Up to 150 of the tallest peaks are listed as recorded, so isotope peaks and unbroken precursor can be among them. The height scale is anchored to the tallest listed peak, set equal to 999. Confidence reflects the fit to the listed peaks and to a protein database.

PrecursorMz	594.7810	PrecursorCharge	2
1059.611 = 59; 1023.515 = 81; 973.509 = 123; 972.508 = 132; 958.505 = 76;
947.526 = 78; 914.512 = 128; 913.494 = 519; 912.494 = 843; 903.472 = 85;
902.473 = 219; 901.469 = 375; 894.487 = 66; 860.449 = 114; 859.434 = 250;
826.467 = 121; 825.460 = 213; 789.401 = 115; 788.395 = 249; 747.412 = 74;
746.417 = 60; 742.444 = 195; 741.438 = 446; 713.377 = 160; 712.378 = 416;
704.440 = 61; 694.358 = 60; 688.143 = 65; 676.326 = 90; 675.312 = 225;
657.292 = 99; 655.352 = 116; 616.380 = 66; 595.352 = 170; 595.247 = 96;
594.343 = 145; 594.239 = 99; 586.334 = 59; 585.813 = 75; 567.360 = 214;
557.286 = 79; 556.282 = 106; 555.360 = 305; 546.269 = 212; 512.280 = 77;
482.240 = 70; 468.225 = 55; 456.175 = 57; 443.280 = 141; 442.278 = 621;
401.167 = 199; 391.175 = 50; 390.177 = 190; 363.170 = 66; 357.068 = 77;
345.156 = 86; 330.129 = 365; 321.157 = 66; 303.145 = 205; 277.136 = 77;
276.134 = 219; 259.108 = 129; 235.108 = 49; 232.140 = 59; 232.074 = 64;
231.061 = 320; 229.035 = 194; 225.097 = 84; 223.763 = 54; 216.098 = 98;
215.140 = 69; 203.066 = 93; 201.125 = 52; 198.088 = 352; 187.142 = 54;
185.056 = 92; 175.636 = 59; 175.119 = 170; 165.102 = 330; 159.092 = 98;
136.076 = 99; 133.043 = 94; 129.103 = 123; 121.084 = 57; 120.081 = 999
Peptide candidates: {"DDVALEGVSHF": "secure, 99%"}
Mods: none; Mass error: +1.3 ppm; Explained intensity: 26%; Cleavages seen: 7 of 10; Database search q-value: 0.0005; From protein: Ferritin light chain (FTL, P02792); Position in protein: 41-51; Organism: Homo sapiens; Neutral mass: 1187.547 Da; Cleavage: one end was not made by the enzyme; Order not fixed by the main ion series: G7-V8, H10-F11
Peak assignments: 120.08 is imm. F; 121.08 is imm. F iso1; 203.07 is a2; 231.06 is b2; 303.15 is y2; 330.13 is b3; 390.18 is y3; 401.17 is b4; 546.27 is y5; 657.29 is y6-H2O; 675.31 is y6; 788.40 is y7; 789.40 is y7 iso1; 859.43 is y8; 958.51 is y9

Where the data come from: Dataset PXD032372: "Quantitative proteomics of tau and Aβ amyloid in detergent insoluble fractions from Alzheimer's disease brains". The biological source of the sample is Homo sapiens. The sample: material: frontal cortex; clinical group: Alzheimer's disease. enzyme=trypsin. Run on Orbitrap Eclipse, fragmented with HCD.